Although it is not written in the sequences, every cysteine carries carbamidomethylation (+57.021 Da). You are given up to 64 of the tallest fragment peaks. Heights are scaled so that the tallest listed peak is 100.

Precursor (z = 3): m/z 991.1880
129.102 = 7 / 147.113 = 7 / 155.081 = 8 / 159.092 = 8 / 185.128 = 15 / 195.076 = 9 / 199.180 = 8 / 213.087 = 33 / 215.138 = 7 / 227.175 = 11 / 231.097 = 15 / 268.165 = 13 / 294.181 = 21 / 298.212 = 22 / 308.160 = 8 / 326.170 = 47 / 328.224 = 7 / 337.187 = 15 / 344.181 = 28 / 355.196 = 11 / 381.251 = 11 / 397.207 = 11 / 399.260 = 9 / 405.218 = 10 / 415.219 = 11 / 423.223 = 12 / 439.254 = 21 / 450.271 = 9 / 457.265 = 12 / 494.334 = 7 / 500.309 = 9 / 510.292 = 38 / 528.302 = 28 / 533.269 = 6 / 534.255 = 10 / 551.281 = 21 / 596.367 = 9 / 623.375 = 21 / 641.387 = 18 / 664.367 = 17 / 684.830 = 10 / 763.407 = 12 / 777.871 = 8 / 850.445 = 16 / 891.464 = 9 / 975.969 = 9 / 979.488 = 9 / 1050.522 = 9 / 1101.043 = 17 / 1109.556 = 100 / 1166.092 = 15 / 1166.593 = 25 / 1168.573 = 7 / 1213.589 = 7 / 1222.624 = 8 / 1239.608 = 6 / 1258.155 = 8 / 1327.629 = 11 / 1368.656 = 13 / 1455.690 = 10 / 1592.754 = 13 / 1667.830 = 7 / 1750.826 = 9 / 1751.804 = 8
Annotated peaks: 147.113 = y1 +K, 294.181 = y2 +F, 423.223 = y3 +E, 551.281 = y4 +Q, 664.367 = y5 +L, 850.445 = y6 +W, 979.488 = y7 +E, 1050.522 = y8 +A, 1213.589 = y9 +Y, 1327.629 = y10 +N, 1455.690 = y11 +Q, 1592.754 = y12 +H, 1750.826 = y14 +SA, 975.969 = y16^2+ +SI, 1109.556 = y19^2+ +PGL, 1166.092 = y20^2+ +L, 1222.624 = y21^2+ +L, 1258.155 = y22^2+ +A, 231.097 = b2 +ET, 344.181 = b3 +L, 457.265 = b4 +L, 528.302 = b5 +A, 641.387 = b6 +L, 129.102 = y1-H2O, 533.269 = y4-H2O, 534.255 = y4-NH3, 1101.043 = y19-NH3^2+, 213.087 = b2-H2O, 326.170 = b3-H2O, 439.254 = b4-H2O, 510.292 = b5-H2O, 623.375 = b6-H2O, 500.309 = a5, 155.081 = internal PG, 185.128 = internal LA, 199.180 = internal LL-CO, 215.138 = internal TL, 227.175 = internal LL, 268.165 = internal LPG, 298.212 = internal LLA, 328.224 = internal TLL, 355.196 = internal PGLS, 381.251 = internal LLPG, 399.260 = internal TLLA, 159.092 = imm W, 1166.593 = y20^2+ isotope
Interpretation: ETLLALLPGLSISAHQNYAEWLQEFK (confident, 99%)
Modifications: none
Chemical formula: C138H211N33O40
Precursor error: -2.3 ppm
Intensity explained: 82%
Backbone bonds with an ion: 20 of 25
Source protein: Ribosome-binding protein 1 (Rrbp1, Q99PL5)
Residues: 1265-1290
Precursor neutral mass: 2970.542 Da

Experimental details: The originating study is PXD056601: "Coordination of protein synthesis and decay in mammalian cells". The sample material stems from Mus musculus. Digestion: trypsin. The mass spectrometer used was Orbitrap Exploris 480, with HCD as the fragmentation method.